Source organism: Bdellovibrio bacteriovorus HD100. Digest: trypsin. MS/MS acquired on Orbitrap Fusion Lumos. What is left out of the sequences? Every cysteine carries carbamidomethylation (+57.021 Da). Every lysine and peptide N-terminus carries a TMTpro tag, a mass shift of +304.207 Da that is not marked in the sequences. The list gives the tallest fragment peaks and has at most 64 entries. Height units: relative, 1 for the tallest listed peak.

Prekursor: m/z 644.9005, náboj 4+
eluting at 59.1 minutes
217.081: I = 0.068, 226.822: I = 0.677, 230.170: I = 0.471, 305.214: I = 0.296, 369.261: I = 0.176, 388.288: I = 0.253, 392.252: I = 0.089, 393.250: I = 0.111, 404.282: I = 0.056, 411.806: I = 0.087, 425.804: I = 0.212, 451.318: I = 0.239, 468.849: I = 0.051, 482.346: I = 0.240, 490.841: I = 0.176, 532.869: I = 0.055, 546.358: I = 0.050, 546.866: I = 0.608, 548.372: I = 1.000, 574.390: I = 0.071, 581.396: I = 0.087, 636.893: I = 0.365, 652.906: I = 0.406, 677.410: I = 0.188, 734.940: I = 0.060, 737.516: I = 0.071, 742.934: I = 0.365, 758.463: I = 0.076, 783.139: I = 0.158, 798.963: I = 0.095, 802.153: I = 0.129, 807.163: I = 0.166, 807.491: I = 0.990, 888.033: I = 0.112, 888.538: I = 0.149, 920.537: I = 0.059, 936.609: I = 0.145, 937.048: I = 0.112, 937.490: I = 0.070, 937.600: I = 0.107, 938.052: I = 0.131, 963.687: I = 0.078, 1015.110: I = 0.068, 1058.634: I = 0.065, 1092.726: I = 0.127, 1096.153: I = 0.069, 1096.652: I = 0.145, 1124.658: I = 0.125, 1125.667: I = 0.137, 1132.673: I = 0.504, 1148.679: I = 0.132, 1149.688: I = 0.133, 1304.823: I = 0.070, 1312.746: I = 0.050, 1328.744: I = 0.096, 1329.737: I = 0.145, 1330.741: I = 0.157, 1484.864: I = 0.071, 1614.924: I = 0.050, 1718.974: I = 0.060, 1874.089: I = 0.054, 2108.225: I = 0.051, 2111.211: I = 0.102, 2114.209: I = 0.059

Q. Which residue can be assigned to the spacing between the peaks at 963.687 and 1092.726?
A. Gap of 129.039 observed, consistent with residue mass 129.043 for glutamate (E).

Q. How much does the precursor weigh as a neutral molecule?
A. Multiplying (m/z − 1.00728) by 4 gives a neutral mass of 2575.573 Da.

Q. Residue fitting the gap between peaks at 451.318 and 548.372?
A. A residue mass of 97.053, that of proline (P), matches the observed gap of 97.054.

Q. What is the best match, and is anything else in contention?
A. KLIEPDYEKPK (0.99)

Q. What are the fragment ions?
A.
whole tag: 305.21
b1++: 369.26
b2++: 425.80
y1: 451.32
b3++: 482.35
y3++: 490.84
y4-H2O++: 546.36
b4++: 546.87
y2: 548.37
y5++: 636.89
b6++: 652.91
b1: 737.52
y7++: 742.93
b8++: 798.96
y10++: 920.54
int(PDYEK): 937.49
b3: 963.69
b9++: 1015.11
b4: 1092.73
y7: 1484.86

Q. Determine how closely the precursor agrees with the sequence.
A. Calculated m/z 644.9006 implies an error of -0.1 ppm.

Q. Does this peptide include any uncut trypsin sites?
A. 1: after K1.

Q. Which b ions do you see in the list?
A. b1, b2, b3, b4, b6, b8 and b9.

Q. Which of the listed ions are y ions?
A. y1, y2, y3, y5, y7 and y10.